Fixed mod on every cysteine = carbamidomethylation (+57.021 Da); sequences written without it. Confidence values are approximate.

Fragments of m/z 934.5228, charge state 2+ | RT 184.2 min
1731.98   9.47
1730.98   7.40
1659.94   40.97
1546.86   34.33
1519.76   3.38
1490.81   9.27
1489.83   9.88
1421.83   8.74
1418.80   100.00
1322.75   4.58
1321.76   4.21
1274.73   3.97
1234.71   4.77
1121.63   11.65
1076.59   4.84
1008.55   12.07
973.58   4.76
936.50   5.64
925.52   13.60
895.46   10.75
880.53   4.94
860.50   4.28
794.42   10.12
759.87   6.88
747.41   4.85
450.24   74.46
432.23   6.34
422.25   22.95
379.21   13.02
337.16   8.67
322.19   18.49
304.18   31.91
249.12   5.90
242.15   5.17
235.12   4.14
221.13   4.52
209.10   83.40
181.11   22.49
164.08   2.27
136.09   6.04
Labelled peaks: y7+ = 794.42, y8+ = 895.46, y9+ = 1008.55, y10+ = 1121.63, y11+ = 1234.71, y12+ = 1321.76, y13+ = 1418.80, y14+ = 1489.83, y15+ = 1546.86, y16+ = 1659.94, y17+ = 1730.98, b2+ = 209.10, b3+ = 322.19, b4+ = 379.21, b5+ = 450.24, b8+ = 747.41, b9+ = 860.50, b10+ = 973.58, b3-H2O+ = 304.18, b5-H2O+ = 432.23, a2+ = 181.11, a5+ = 422.25, precursor-H2O++ = 925.52, internal-QL = 242.15, y12+ M+1 = 1322.75, y17+ M+1 = 1731.98
Proposed peptide: HALGAPSLLLTGTQLYGR - very strong
Mods: none; Calculated mass: 1867.0316 Da; Intensity explained: 88%; Bond coverage: 11 of 17; Protein: Integrin alpha-IIb (ITGA2B, P08514); Observed mass: 1867.031 Da

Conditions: Material from Homo sapiens was analysed. Conditions of this sample: material: peripheral blood mononuclear cell nuclear extract; treatment: none (nuclear proteome); extract: nuclear extract, FASP digest; method: label-free, SAX fractionation; fraction: SAX pH 6. Peptides were fragmented with HCD.